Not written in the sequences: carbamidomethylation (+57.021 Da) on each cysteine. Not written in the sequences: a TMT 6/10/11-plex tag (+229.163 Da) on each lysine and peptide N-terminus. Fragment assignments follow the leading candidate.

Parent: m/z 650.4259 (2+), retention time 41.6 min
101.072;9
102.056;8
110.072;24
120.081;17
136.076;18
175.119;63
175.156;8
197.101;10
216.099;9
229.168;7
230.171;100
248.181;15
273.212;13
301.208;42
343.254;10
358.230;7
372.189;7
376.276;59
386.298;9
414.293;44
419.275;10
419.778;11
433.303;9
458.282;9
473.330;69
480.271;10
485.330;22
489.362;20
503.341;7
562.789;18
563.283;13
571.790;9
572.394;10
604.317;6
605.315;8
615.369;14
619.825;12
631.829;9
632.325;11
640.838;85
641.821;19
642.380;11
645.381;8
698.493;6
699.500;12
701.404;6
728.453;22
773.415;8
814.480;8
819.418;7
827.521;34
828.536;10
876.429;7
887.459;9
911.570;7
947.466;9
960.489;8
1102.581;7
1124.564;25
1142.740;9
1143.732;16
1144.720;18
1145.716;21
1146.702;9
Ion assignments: y1 +K (376.276); y2 +P (473.330); y3 +V (572.394); b1 +A (301.208); b2 +L (414.293); b4 +SN (615.369); b5 +L (728.453); b6 +V (827.521); a1 (273.212); a2 (386.298); whole tag (230.171)
Best match: ALSNLVPK, 0.99
Explained intensity: 36%
Bond coverage: 6 of 7
Source protein: Extracellular sulfatase (Sulf2, A0A8I6A3G4)
Observed mass: 1298.837 Da

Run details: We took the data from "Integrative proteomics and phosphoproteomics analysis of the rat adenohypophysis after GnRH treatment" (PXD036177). The biological source of the sample is Rattus norvegicus. The digest was prepared with trypsin. Instrument used: Q Exactive HF. Fragmentation used: HCD.